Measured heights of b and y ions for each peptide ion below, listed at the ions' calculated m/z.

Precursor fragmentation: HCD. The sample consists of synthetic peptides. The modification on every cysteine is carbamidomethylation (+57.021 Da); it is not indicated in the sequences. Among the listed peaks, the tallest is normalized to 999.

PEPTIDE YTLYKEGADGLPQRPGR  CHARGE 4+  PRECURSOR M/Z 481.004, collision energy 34
mz = 175.12 | rel = 40 | id = y1
mz = 265.12 | rel = 90 | id = b2
mz = 329.19 | rel = 90 | id = y3
mz = 355.71 | rel = 170 | id = y6 2+
mz = 378.20 | rel = 10 | id = b3
mz = 412.25 | rel = 10 | id = y7 2+
mz = 440.76 | rel = 619 | id = y8 2+
mz = 460.92 | rel = 250 | id = y13 3+
mz = 498.27 | rel = 110 | id = y9 2+
mz = 515.27 | rel = 160 | id = y14 3+
mz = 533.79 | rel = 60 | id = y10 2+
mz = 552.97 | rel = 90 | id = y15 3+
mz = 562.30 | rel = 659 | id = y11 2+
mz = 586.65 | rel = 170 | id = y16 3+
mz = 626.82 | rel = 999 | id = y12 2+
mz = 690.87 | rel = 509 | id = y13 2+
mz = 710.41 | rel = 50 | id = y6
mz = 772.40 | rel = 320 | id = y14 2+
mz = 828.94 | rel = 10 | id = y15 2+
mz = 880.51 | rel = 40 | id = y8

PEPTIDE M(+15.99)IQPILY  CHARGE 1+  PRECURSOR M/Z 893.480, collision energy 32
mz = 182.08 | rel = 20 | id = y1
mz = 261.13 | rel = 430 | id = b2
mz = 295.17 | rel = 240 | id = y2
mz = 389.19 | rel = 999 | id = b3
mz = 408.25 | rel = 20 | id = y3
mz = 486.24 | rel = 50 | id = b4
mz = 505.30 | rel = 390 | id = y4
mz = 599.32 | rel = 130 | id = b5
mz = 633.36 | rel = 30 | id = y5
mz = 712.41 | rel = 40 | id = b6

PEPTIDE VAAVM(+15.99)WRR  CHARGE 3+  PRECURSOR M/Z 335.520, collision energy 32
mz = 171.11 | rel = 379 | id = b2
mz = 175.12 | rel = 999 | id = y1
mz = 242.15 | rel = 172 | id = b3
mz = 259.15 | rel = 103 | id = y3 2+
mz = 331.22 | rel = 69 | id = y2
mz = 332.67 | rel = 69 | id = y4 2+
mz = 382.21 | rel = 69 | id = y5 2+
mz = 417.72 | rel = 241 | id = y6 2+
mz = 453.24 | rel = 344 | id = y7 2+
mz = 517.30 | rel = 138 | id = y3

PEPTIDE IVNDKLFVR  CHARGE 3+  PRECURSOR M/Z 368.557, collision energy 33
mz = 175.12 | rel = 440 | id = y1
mz = 213.16 | rel = 60 | id = b2
mz = 274.19 | rel = 170 | id = y2
mz = 331.72 | rel = 130 | id = y5 2+
mz = 389.23 | rel = 130 | id = y6 2+
mz = 421.26 | rel = 849 | id = y3
mz = 446.26 | rel = 270 | id = y7 2+
mz = 495.79 | rel = 100 | id = y8 2+
mz = 534.34 | rel = 999 | id = y4
mz = 570.32 | rel = 30 | id = b5
mz = 662.43 | rel = 410 | id = y5
mz = 777.46 | rel = 310 | id = y6
mz = 891.50 | rel = 120 | id = y7

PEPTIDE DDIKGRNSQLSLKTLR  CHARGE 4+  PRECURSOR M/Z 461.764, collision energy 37
mz = 175.12 | rel = 579 | id = y1
mz = 231.06 | rel = 190 | id = b2
mz = 259.18 | rel = 60 | id = y4 2+
mz = 288.20 | rel = 240 | id = y2
mz = 315.72 | rel = 40 | id = y5 2+
mz = 344.15 | rel = 20 | id = b3
mz = 359.23 | rel = 90 | id = y6 2+
mz = 389.25 | rel = 999 | id = y3
mz = 415.78 | rel = 30 | id = y7 2+
mz = 443.24 | rel = 30 | id = b12 3+
mz = 443.72 | rel = 40 | id = b8 2+
mz = 458.27 | rel = 240 | id = y12 3+
mz = 500.97 | rel = 440 | id = y13 3+
mz = 507.75 | rel = 140 | id = b9 2+
mz = 517.35 | rel = 709 | id = y4
mz = 538.67 | rel = 120 | id = y14 3+
mz = 564.29 | rel = 40 | id = b10 2+
mz = 607.81 | rel = 30 | id = b11 2+
mz = 630.43 | rel = 340 | id = y5
mz = 686.90 | rel = 200 | id = y12 2+
mz = 717.46 | rel = 410 | id = y6
mz = 750.95 | rel = 210 | id = y13 2+
mz = 830.55 | rel = 120 | id = y7
mz = 1127.58 | rel = 30 | id = b10

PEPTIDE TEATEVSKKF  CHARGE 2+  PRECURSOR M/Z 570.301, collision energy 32
mz = 166.09 | rel = 80 | id = y1
mz = 231.10 | rel = 999 | id = b2
mz = 294.18 | rel = 200 | id = y2
mz = 302.13 | rel = 280 | id = b3
mz = 369.21 | rel = 20 | id = y6 2+
mz = 403.18 | rel = 60 | id = b4
mz = 419.74 | rel = 60 | id = y7 2+
mz = 422.28 | rel = 90 | id = y3
mz = 455.26 | rel = 170 | id = y8 2+
mz = 487.76 | rel = 40 | id = b9 2+
mz = 509.31 | rel = 200 | id = y4
mz = 519.78 | rel = 70 | id = y9 2+
mz = 532.22 | rel = 30 | id = b5
mz = 608.38 | rel = 200 | id = y5
mz = 631.29 | rel = 10 | id = b6
mz = 737.42 | rel = 210 | id = y6
mz = 838.47 | rel = 350 | id = y7
mz = 909.50 | rel = 719 | id = y8
mz = 974.52 | rel = 10 | id = b9
mz = 1038.55 | rel = 30 | id = y9

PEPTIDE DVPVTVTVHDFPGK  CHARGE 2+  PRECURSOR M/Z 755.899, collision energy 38
mz = 147.11 | rel = 529 | id = y1
mz = 204.13 | rel = 330 | id = y2
mz = 215.10 | rel = 190 | id = b2
mz = 301.19 | rel = 999 | id = y3
mz = 312.16 | rel = 180 | id = b3
mz = 411.22 | rel = 40 | id = b4
mz = 448.26 | rel = 470 | id = y4
mz = 450.73 | rel = 70 | id = y8 2+
mz = 550.79 | rel = 80 | id = y10 2+
mz = 563.28 | rel = 240 | id = y5
mz = 648.85 | rel = 50 | id = y12 2+
mz = 654.34 | rel = 80 | id = b12 2+
mz = 700.34 | rel = 559 | id = y6
mz = 799.41 | rel = 200 | id = y7
mz = 900.46 | rel = 370 | id = y8
mz = 999.53 | rel = 210 | id = y9
mz = 1100.57 | rel = 519 | id = y10
mz = 1199.64 | rel = 120 | id = y11
mz = 1296.69 | rel = 70 | id = y12

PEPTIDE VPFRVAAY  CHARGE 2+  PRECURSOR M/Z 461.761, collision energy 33
mz = 182.08 | rel = 649 | id = y1
mz = 197.13 | rel = 60 | id = b2
mz = 250.65 | rel = 20 | id = b4 2+
mz = 253.12 | rel = 160 | id = y2
mz = 335.71 | rel = 20 | id = b6 2+
mz = 412.23 | rel = 859 | id = y7 2+
mz = 500.30 | rel = 100 | id = b4
mz = 579.32 | rel = 160 | id = y5
mz = 599.37 | rel = 30 | id = b5
mz = 670.40 | rel = 110 | id = b6
mz = 726.39 | rel = 839 | id = y6
mz = 741.44 | rel = 170 | id = b7
mz = 823.45 | rel = 999 | id = y7

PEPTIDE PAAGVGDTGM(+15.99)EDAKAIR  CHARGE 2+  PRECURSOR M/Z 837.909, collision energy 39
mz = 169.10 | rel = 988 | id = b2
mz = 175.12 | rel = 379 | id = y1
mz = 240.13 | rel = 558 | id = b3
mz = 288.20 | rel = 105 | id = y2
mz = 297.16 | rel = 999 | id = b4
mz = 359.24 | rel = 210 | id = y3
mz = 396.22 | rel = 116 | id = b5
mz = 487.34 | rel = 126 | id = y4
mz = 503.75 | rel = 42 | id = y9 2+
mz = 554.28 | rel = 42 | id = y10 2+
mz = 558.37 | rel = 988 | id = y5
mz = 568.27 | rel = 84 | id = b7
mz = 640.30 | rel = 42 | id = y12 2+
mz = 673.40 | rel = 252 | id = y6
mz = 689.84 | rel = 21 | id = y13 2+
mz = 718.35 | rel = 21 | id = y14 2+
mz = 802.44 | rel = 179 | id = y7
mz = 1006.50 | rel = 105 | id = y9
mz = 1107.55 | rel = 95 | id = y10
mz = 1222.57 | rel = 32 | id = y11
mz = 1279.59 | rel = 168 | id = y12
mz = 1435.68 | rel = 42 | id = y14

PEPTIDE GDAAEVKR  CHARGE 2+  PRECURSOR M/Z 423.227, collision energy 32
mz = 173.06 | rel = 300 | id = b2
mz = 175.12 | rel = 599 | id = y1
mz = 244.09 | rel = 410 | id = b3
mz = 266.17 | rel = 50 | id = y4 2+
mz = 301.68 | rel = 330 | id = y5 2+
mz = 303.21 | rel = 210 | id = y2
mz = 315.13 | rel = 40 | id = b4
mz = 337.20 | rel = 380 | id = y6 2+
mz = 394.72 | rel = 120 | id = y7 2+
mz = 402.28 | rel = 549 | id = y3
mz = 531.32 | rel = 999 | id = y4
mz = 602.36 | rel = 939 | id = y5
mz = 673.40 | rel = 500 | id = y6

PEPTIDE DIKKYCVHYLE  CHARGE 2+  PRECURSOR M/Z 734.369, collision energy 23
mz = 148.06 | rel = 50 | id = y1
mz = 229.12 | rel = 20 | id = b2
mz = 261.14 | rel = 70 | id = y2
mz = 357.21 | rel = 20 | id = b3
mz = 424.21 | rel = 100 | id = y3
mz = 485.31 | rel = 70 | id = b4
mz = 522.77 | rel = 200 | id = b8 2+
mz = 556.27 | rel = 30 | id = y8 2+
mz = 561.27 | rel = 170 | id = y4
mz = 604.30 | rel = 749 | id = b9 2+
mz = 620.31 | rel = 340 | id = y9 2+
mz = 648.37 | rel = 50 | id = b5
mz = 660.34 | rel = 40 | id = y5
mz = 660.84 | rel = 999 | id = b10 2+
mz = 676.86 | rel = 450 | id = y10 2+
mz = 808.40 | rel = 30 | id = b6
mz = 820.37 | rel = 70 | id = y6
mz = 907.47 | rel = 90 | id = b7
mz = 983.43 | rel = 170 | id = y7
mz = 1044.53 | rel = 140 | id = b8
mz = 1111.52 | rel = 170 | id = y8
mz = 1207.59 | rel = 40 | id = b9
mz = 1239.62 | rel = 20 | id = y9

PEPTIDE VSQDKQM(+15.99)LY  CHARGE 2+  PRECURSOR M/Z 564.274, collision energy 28
mz = 182.08 | rel = 599 | id = y1
mz = 187.11 | rel = 516 | id = b2
mz = 295.17 | rel = 483 | id = y2
mz = 343.68 | rel = 17 | id = b6 2+
mz = 407.19 | rel = 83 | id = y6 2+
mz = 417.19 | rel = 999 | id = b7 2+
mz = 430.19 | rel = 67 | id = b4
mz = 442.20 | rel = 100 | id = y3
mz = 471.22 | rel = 333 | id = y7 2+
mz = 473.74 | rel = 416 | id = b8 2+
mz = 514.74 | rel = 266 | id = y8 2+
mz = 558.29 | rel = 50 | id = b5
mz = 570.26 | rel = 67 | id = y4
mz = 686.35 | rel = 216 | id = b6
mz = 698.35 | rel = 166 | id = y5
mz = 813.38 | rel = 649 | id = y6
mz = 833.38 | rel = 882 | id = b7
mz = 941.44 | rel = 516 | id = y7
mz = 946.47 | rel = 400 | id = b8
mz = 1028.47 | rel = 799 | id = y8

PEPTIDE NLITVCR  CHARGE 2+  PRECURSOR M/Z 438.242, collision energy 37
mz = 175.12 | rel = 340 | id = y1
mz = 228.13 | rel = 250 | id = b2
mz = 335.15 | rel = 140 | id = y2
mz = 341.22 | rel = 70 | id = b3
mz = 434.22 | rel = 200 | id = y3
mz = 535.27 | rel = 999 | id = y4
mz = 648.35 | rel = 919 | id = y5
mz = 761.43 | rel = 30 | id = y6